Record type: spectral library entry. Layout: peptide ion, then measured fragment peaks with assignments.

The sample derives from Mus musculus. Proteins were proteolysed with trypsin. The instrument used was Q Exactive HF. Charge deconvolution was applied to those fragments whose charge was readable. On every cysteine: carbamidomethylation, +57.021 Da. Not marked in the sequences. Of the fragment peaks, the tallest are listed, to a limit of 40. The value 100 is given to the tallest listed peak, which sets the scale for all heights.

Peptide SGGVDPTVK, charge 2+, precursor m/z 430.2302
145.061	31	b(2)
147.113	19	y(1)
158.097	17	?
159.092	24	?
170.060	21	?
175.119	14	?
181.097	4	int(PT-H2O)
199.108	4	int(PT)
202.082	24	b(3)
208.953	53	?
210.950	23	?
212.103	5	?
213.102	13	?
230.129	21	?
241.098	15	?
246.181	7	y(2)
258.124	8	?
261.156	7	?
273.156	14	?
280.165	7	?
281.102	4	?
318.923	8	?
320.919	7	?
341.145	13	?
360.029	5	?
372.188	4	?
397.679	4	?
426.271	13	y(4)-H2O
444.282	100	y(4)
487.215	4	?
504.240	4	?
559.309	34	y(5)
601.295	89	?
631.360	4	?
646.315	18	?
658.379	8	y(6)
672.331	17	?
715.399	43	y(7)
747.367	4	?
772.422	32	y(8)
Posterior probability: 99%

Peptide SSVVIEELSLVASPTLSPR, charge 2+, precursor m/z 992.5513
213.160	4	int(VI)
243.134	4	int(IE)
256.129	16	b(3)-H2O
272.172	15	y(2)
274.140	16	b(3)
359.204	9	y(3)
371.120	9	?
372.176	4	int(IEE)
373.208	23	b(4)
407.265	3	?
466.193	3	?
484.205	4	?
486.293	8	b(5)
554.284	3	?
555.314	6	?
615.337	3	b(6)
670.389	58	y(6)
726.369	4	b(7)-H2O
744.377	9	b(7)
757.422	79	y(7)
828.460	100	y(8)
839.448	3	b(8)-H2O
926.484	15	b(9)-H2O
927.529	80	y(9)
945.501	3	?
1039.570	7	b(10)-H2O
1040.609	33	y(10)
1042.624	5	?
1090.640	4	?
1127.645	58	y(11)
1195.604	14	?
1240.727	23	y(12)
1292.660	15	?
1295.654	7	?
1369.769	13	y(13)
1383.692	47	?
1482.751	3	?
1498.807	30	y(14)
1611.899	14	y(15)
1985.093	28	?
Posterior probability: 99%

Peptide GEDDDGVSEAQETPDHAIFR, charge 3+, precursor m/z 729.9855
141.066	16	?
159.076	24	a(2)
175.119	9	y(1)
187.071	28	b(2)
217.082	10	int(SE)
231.061	7	int(DD)
244.165	7	?
279.134	23	?
288.082	5	int(DDG)
288.119	8	int(SEA)
302.098	6	b(3)
322.186	6	y(2)
346.088	7	int(DDD)
359.156	4	int(QET)
403.110	5	int(DDDG)
417.126	6	b(4)
428.227	7	y(7)++
478.752	6	y(8)++
506.309	9	y(4)
571.165	6	b(6)-H2O
598.792	10	y(10)-NH3++
643.366	15	y(5)
660.246	3	?
687.343	30	?
707.340	8	y(12)++
855.447	95	y(7)
886.410	3	y(16)++
956.493	28	y(8)
1085.537	27	y(9)
1119.511	5	?
1213.599	23	y(10)
1284.632	35	y(11)
1360.588	4	?
1395.657	4	y(12)-H2O
1482.695	6	y(13)-H2O
1500.707	100	y(13)
1599.778	12	y(14)
1656.797	35	y(15)
1886.855	13	y(17)
2001.879	13	y(18)
Posterior probability: 99%